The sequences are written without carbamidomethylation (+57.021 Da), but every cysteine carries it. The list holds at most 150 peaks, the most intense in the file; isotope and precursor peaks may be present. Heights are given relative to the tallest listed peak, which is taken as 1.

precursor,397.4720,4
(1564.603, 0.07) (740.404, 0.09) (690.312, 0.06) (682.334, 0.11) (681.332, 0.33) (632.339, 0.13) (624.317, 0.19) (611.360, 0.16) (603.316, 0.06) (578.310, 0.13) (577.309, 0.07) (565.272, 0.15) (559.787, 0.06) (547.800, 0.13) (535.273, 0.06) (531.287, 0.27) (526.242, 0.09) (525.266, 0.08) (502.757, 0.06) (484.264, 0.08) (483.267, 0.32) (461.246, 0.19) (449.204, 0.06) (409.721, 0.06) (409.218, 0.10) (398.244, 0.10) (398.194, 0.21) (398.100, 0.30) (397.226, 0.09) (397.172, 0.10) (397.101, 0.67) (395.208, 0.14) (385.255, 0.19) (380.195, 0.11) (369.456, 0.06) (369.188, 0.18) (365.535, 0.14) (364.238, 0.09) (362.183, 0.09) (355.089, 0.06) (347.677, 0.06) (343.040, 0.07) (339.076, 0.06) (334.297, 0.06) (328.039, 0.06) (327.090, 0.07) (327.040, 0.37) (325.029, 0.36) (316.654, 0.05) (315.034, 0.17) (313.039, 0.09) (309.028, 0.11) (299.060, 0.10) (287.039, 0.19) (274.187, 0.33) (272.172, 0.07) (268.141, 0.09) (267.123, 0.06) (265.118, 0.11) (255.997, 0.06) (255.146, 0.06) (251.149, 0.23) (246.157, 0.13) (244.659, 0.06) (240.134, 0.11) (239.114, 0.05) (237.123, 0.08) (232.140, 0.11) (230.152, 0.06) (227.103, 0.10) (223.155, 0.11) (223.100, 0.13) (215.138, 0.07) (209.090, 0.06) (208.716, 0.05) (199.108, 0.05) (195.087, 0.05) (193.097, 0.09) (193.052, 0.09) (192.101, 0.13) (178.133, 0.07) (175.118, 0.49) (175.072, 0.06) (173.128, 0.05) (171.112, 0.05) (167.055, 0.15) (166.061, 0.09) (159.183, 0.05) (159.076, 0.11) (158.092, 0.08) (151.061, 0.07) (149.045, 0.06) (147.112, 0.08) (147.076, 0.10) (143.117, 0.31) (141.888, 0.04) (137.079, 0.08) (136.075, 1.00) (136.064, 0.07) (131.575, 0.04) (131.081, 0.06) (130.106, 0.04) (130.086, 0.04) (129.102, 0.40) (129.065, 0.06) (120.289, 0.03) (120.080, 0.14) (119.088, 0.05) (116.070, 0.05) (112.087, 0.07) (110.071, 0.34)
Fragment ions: 110.071: immonium H; 112.087: immonium R-NH3; 158.092: y1-NH3; 175.118: y1; 223.155: a2; 251.149: b2; 255.146: y2-NH3; 272.172: y2; 362.183: int HLE-H2O; 364.238: b3; 365.535: y9+++; 369.188: y3-NH3; 380.195: int HLE; 483.267: y4; 547.800: y9++; 603.316: y10-H2O++; 611.360: y5; 740.404: y6
Likeliest peptide: LHLEPEKEKPNPR [99%]
Formula: C70H115N21O21 | Error: +0.8 ppm | Bonds covered: 8 of 12 | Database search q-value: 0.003 | Protein match: Phragmoplastin DRP1C (DRP1C, Q8LF21) | Position in protein: 496-508 | Organism: Arabidopsis thaliana | Observed mass: 1585.859 Da | Residues whose order the peaks leave open: L1-H2, P5-K7, P10-N11

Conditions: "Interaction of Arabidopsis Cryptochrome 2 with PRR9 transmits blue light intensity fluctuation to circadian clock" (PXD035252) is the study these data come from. Derived from Arabidopsis thaliana. Sample conditions: genotype: PRR9:PRR9-GFP transgenic; material: seedlings; treatment: blue light 40 µmol m-2 s-1; time: 5 h blue light from ZT0 (ZT5); medium: MS medium with 3% sucrose; extract: GFP-Trap immunoprecipitation of PRR9-GFP, on-bead trypsin digest. Peptides were produced with trypsin as the protease. Fragmentation was carried out by HCD, with Orbitrap Fusion Lumos as the instrument.